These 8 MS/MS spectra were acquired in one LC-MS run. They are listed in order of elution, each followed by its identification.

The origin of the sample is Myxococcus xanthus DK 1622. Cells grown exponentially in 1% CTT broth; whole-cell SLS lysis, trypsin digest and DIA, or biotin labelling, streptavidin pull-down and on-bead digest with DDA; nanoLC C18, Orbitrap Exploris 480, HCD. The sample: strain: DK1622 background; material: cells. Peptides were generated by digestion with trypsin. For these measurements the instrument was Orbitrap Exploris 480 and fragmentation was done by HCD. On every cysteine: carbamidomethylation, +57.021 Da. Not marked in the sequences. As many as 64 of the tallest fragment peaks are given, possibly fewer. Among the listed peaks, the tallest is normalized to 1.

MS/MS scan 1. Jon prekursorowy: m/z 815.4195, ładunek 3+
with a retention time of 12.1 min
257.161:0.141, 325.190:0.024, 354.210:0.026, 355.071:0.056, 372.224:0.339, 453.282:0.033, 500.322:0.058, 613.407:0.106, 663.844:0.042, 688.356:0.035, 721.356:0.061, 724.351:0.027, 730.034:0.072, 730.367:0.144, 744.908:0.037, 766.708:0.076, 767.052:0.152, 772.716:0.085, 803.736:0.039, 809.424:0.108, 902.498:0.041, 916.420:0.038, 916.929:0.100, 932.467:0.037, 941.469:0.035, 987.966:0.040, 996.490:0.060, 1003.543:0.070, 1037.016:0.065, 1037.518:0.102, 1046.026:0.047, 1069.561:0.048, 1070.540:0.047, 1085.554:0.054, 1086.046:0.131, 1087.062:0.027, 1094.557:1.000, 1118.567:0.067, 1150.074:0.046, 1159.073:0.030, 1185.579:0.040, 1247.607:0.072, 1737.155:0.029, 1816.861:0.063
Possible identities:
1. KQPVQTCNLKEDTSSDIKPGAK (confidence 99%)
Elemental formula: C102H174N30O37S | Theoretical neutral mass: 2443.2377 Da
Fragment matches:
ion	m/z
b2	257.161
QPV internal	325.190
b3	354.210
y4	372.224
b4	453.282
y5	500.322
y6	613.407
b11 2+	663.844
y13 2+	688.356
b12 2+	721.356
y20 3+	730.034
y20 3+ isotope	730.367
y14 2+	744.908
parent-H2O 3+	809.424
y9	902.498
b16 2+	916.420
y17 2+	932.467
y18-NH3 2+	987.966
y18 2+	996.490
y10	1003.543
b18 2+	1037.016
y19-NH3 2+	1037.518
y19 2+	1046.026
b9	1069.561
b19 2+	1085.554
y20-NH3 2+	1086.046
y20 2+	1094.557
y11	1118.567
y21-NH3 2+	1150.074
y12	1247.607

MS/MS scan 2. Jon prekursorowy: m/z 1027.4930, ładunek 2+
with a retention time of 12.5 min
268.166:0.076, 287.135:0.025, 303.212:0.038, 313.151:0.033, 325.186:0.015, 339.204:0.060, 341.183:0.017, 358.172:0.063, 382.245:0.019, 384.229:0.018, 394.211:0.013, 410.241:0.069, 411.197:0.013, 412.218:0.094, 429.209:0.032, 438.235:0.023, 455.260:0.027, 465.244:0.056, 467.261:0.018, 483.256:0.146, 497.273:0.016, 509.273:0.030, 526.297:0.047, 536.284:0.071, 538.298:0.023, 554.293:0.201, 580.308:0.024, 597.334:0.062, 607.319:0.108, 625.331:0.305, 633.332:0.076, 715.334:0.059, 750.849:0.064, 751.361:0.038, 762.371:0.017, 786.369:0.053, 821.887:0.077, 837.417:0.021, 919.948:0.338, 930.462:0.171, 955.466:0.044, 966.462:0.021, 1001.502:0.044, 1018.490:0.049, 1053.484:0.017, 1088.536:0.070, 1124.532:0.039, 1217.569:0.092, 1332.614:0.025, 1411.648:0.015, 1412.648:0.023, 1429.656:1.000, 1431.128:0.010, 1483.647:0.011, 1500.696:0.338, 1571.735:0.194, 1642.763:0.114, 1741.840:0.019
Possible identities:
1. SGAPVAAAPDESAPAEGGSEKR (confidence 99%)
Elemental formula: C84H136N26O34 | Theoretical neutral mass: 2052.9712 Da
Fragment matches:
ion	m/z
APV internal	268.166
y2	303.212
b4	313.151
GAPV internal	325.186
APVA internal	339.204
b5-H2O	394.211
PVAAA internal	410.241
b5	412.218
a6	455.260
b6-H2O	465.244
b6	483.256
a7	526.297
b7-H2O	536.284
b7	554.293
a8	597.334
b8-H2O	607.319
b8	625.331
y6	633.332
y14 2+	715.334
y15 2+	750.849
y7	762.371
y16 2+	786.369
y17 2+	821.887
b10	837.417
y19 2+	919.948
y9	930.462
y20 2+	955.466
b11	966.462
y10	1001.502
parent-H2O 2+	1018.490
b12	1053.484
y11	1088.536
b13	1124.532
y12	1217.569
y13	1332.614
y14-H2O	1411.648
y14-H2O isotope	1412.648
y14	1429.656
y15	1500.696
y16	1571.735
y17	1642.763
y18	1741.840

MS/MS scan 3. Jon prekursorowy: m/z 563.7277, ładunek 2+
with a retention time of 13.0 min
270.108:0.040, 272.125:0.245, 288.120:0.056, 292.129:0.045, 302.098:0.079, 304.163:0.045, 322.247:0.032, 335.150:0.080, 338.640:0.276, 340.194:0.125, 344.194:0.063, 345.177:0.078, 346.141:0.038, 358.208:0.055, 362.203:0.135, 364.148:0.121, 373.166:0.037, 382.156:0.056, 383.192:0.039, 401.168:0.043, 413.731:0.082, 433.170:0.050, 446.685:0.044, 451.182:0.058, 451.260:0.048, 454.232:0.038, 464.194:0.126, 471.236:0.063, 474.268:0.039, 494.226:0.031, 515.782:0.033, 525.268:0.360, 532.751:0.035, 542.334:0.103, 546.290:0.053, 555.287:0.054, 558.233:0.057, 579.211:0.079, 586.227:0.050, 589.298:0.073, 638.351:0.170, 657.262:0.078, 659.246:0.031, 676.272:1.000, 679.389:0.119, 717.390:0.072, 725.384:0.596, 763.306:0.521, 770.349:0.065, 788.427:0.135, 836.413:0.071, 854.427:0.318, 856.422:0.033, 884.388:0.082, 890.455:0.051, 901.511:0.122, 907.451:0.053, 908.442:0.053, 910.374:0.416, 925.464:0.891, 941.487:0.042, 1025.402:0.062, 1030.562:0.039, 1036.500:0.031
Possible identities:
1. TDFSPDECR (confidence 99%)
Elemental formula: C45H67N13O19S | Theoretical neutral mass: 1125.4397 Da
Fragment matches:
ion	m/z
y2	335.150
y5 2+	338.640
b3-H2O	346.141
b3	364.148
y6 2+	382.156
b4-H2O	433.170
y7-H2O 2+	446.685
b4	451.182
y3	464.194
y5-NH3	659.246
y5	676.272
y6	763.306
y7	910.374
y8	1025.402
Likely co-fragmented peptide: AEAESLYQSK (2+), giving b3 272.125, y3 362.203, b4 401.168, y4 525.268, y5 638.351, y6 725.384, y7 854.427, y8 925.464

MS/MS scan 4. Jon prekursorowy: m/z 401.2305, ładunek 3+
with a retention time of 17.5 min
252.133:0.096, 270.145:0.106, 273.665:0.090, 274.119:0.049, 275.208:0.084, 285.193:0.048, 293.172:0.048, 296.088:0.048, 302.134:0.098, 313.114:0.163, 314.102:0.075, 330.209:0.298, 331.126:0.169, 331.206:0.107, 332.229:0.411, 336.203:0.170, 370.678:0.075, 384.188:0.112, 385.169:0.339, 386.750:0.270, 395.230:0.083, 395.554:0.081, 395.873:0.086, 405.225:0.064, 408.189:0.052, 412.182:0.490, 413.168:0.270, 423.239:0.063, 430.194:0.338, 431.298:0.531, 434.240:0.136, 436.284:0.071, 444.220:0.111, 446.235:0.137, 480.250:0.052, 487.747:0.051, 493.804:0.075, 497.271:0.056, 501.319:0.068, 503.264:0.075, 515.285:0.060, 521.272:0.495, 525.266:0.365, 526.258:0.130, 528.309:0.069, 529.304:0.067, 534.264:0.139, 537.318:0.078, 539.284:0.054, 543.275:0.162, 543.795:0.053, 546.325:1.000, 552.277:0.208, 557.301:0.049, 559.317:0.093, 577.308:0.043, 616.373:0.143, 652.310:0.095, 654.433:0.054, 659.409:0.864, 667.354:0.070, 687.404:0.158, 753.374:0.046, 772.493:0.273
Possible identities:
1. QSDVILDVGKK (confidence 99%)
Elemental formula: C52H92N14O18 | Theoretical neutral mass: 1200.6714 Da
Fragment matches:
ion	m/z
y5 2+	273.665
y2	275.208
VGK internal	285.193
SDV internal	302.134
b3-H2O	313.114
b3-NH3	314.102
y6 2+	330.209
b3	331.126
y3	332.229
y7 2+	386.750
parent-H2O 3+	395.230
parent-NH3 3+	395.554
b4-H2O	412.182
b4-NH3	413.168
b4	430.194
y4	431.298
y8 2+	436.284
a5	515.285
b5-H2O	525.266
y5-H2O	528.309
y10 2+	537.318
b5	543.275
y5	546.325
y6	659.409
b7-H2O	753.374
y7	772.493

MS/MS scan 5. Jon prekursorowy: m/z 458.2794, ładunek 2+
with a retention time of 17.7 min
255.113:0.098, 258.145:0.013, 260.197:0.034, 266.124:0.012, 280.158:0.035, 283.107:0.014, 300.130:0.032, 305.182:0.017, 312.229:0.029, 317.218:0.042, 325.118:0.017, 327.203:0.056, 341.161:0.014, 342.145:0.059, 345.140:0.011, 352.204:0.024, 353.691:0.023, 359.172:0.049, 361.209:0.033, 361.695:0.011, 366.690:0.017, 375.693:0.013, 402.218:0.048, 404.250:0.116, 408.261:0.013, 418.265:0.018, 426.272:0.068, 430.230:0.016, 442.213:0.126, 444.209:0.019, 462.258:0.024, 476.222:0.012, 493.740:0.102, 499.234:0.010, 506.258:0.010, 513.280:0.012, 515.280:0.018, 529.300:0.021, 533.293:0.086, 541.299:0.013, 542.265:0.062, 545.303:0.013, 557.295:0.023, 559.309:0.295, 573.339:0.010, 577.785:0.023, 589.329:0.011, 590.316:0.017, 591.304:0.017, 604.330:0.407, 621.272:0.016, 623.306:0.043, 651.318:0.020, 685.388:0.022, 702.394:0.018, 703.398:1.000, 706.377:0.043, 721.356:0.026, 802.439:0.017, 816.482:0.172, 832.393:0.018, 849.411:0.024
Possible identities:
1. VLVAESGLK (confidence 99%)
Elemental formula: C41H74N10O13 | Theoretical neutral mass: 914.5437 Da
Fragment matches:
ion	m/z
y5-H2O 2+	258.145
y2	260.197
b3	312.229
y3	317.218
AESG internal	345.140
y7 2+	352.204
y4	404.250
y5-H2O	515.280
y5	533.293
y6	604.330
y7-H2O	685.388
y7	703.398
y8	816.482
Likely co-fragmented peptide: AFAPHQMGDLTGK (3+), giving y3 305.182, y4 418.265, y6 590.316, y7 721.356, y8 849.411

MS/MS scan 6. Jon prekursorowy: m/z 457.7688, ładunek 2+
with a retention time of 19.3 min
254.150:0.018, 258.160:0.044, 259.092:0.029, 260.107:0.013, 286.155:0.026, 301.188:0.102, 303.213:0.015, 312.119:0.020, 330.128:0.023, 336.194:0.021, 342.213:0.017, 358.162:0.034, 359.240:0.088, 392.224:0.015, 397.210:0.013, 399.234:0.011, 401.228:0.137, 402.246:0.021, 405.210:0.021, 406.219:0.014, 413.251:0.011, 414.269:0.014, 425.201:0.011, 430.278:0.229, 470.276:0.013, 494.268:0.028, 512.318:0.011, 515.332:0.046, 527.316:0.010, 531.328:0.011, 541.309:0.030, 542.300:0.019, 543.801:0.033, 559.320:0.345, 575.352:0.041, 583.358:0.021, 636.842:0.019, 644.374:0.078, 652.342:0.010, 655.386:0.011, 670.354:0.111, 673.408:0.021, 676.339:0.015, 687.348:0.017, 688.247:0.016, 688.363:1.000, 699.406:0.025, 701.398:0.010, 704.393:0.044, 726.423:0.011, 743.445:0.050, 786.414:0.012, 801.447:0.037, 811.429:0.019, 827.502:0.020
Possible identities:
1. LPESLTVR (confidence 90%)
Elemental formula: C40H71N11O13 | Theoretical neutral mass: 913.5233 Da
Fragment matches:
ion	m/z
y7-H2O 2+	392.224
y7 2+	401.228
y5	575.352
y6	704.393
y7	801.447
Likely co-fragmented peptide: VWVCKGEVLPGK (3+), giving b2 286.155, y3 301.188, y4 414.269, y7 699.406, y8 827.502

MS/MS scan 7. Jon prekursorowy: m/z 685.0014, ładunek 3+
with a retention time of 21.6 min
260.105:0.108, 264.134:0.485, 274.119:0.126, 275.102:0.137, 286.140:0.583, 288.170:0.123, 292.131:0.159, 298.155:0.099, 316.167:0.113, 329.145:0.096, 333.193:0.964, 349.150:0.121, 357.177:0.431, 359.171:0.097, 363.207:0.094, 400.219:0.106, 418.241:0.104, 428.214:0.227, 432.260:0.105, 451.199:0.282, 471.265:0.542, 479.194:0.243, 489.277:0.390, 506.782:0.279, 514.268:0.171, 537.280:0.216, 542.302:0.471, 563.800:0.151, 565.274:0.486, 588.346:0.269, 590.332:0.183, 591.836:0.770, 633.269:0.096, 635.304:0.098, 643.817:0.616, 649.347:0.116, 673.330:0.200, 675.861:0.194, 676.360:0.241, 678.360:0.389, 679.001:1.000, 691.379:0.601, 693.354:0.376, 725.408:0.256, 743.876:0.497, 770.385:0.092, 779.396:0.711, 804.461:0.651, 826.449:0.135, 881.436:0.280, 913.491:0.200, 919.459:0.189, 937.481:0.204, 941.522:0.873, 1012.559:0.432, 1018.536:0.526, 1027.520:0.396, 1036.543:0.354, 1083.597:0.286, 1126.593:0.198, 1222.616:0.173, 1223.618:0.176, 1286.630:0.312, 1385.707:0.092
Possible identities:
1. QYGFATVCVNSTHVATAAR (confidence 99%)
Elemental formula: C88H137N27O28S | Theoretical neutral mass: 2051.9847 Da
Fragment matches:
ion	m/z
VC internal	260.105
a2	264.134
b2-H2O	274.119
b2-NH3	275.102
b2	292.131
b3	349.150
y7 2+	363.207
y4	418.241
y5-H2O	471.265
b4-NH3	479.194
y5	489.277
y10 2+	514.268
y11 2+	563.800
y6	588.346
y12-NH3 2+	635.304
y12 2+	643.817
parent-H2O 3+	679.001
y13 2+	693.354
y7	725.408
y14 2+	743.876
y15-H2O 2+	770.385
y15 2+	779.396
y8	826.449
y17 2+	881.436
y9	913.491
y10	1027.520
y11	1126.593
y12	1286.630
y13	1385.707
Likely co-fragmented peptide: ADVAAHITGTVWK (2+), giving b3 286.140, y2 333.193, b4 357.177, b5 428.214, y3 432.260, b6 565.274, y5 590.332, b7 678.360, y6 691.379, y7 804.461, y8 941.522, y9 1012.559, b11 1036.543, y10 1083.597, b12 1222.616

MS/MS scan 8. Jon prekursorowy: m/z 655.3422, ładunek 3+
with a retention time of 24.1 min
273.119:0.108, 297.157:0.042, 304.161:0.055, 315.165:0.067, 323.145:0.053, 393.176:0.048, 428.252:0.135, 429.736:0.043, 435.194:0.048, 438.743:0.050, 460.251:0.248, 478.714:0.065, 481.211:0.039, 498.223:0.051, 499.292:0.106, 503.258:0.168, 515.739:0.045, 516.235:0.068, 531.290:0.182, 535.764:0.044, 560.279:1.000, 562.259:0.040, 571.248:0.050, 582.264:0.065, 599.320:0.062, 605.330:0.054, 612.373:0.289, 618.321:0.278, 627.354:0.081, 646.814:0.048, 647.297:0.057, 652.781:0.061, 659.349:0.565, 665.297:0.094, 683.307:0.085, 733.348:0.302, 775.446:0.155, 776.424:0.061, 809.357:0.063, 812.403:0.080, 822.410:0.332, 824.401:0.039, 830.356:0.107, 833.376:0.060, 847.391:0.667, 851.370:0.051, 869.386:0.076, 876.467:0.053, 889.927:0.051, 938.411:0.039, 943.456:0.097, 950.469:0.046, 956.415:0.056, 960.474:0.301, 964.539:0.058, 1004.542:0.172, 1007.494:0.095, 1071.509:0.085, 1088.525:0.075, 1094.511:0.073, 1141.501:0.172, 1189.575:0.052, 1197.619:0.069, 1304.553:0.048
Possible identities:
1. DKAIALYTQLNDSAGVER (confidence 99%)
Elemental formula: C84H138N24O30 | Theoretical neutral mass: 1963.0011 Da
Fragment matches:
ion	m/z
b3-H2O	297.157
y2	304.161
b3	315.165
YTQ internal	393.176
b4	428.252
b8-H2O 2+	429.736
b8 2+	438.743
y4	460.251
b5	499.292
y5	531.290
y10-H2O 2+	535.764
b6	612.373
y6	618.321
y7	733.348
b7	775.446
b16-NH3 2+	822.410
y8-NH3	830.356
y8	847.391
b8	876.467
y9-NH3	943.456
y9	960.474
b9	1004.542
y10-NH3	1071.509
y10	1088.525
y11	1189.575
Likely co-fragmented peptide: NAHSATTWSGQYVGGAEAR (3+), giving b3 323.145, y5 503.258, y6 560.279, b6 582.264, y7 659.349, b7 683.307, b8 869.386, y9 950.469, y10 1007.494, b11 1141.501